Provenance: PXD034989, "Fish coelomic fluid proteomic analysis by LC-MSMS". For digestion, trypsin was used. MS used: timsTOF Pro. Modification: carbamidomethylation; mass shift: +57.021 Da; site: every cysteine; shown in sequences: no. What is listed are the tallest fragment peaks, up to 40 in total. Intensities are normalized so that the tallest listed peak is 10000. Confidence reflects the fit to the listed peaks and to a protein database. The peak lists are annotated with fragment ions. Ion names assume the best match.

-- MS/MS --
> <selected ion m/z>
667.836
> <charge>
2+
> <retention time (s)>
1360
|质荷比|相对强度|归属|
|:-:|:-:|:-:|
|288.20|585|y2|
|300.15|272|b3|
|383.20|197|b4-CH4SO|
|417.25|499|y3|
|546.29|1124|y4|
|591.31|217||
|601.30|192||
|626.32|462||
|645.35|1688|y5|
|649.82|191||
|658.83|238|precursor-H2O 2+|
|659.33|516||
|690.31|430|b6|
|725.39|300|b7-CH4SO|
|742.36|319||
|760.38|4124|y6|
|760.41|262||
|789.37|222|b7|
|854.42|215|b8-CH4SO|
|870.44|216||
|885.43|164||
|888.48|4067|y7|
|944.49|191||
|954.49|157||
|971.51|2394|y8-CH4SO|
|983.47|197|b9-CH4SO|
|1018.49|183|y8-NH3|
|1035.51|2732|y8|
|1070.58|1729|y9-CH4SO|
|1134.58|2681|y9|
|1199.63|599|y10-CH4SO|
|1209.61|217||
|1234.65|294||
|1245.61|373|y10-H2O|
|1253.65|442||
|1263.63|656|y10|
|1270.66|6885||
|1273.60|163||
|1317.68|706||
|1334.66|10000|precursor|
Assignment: AEVM[Oxidation]KDVEELR (prob. 0.99)
Modified residues: oxidation on M4
Formula: C55H95N15O21S
Theoretical neutral mass: 1333.6548 Da
Intensity explained: 75%
Bond coverage: 9 of 10
Neutral mass: 1333.657 Da
Order not shown by the fragments: L10-R11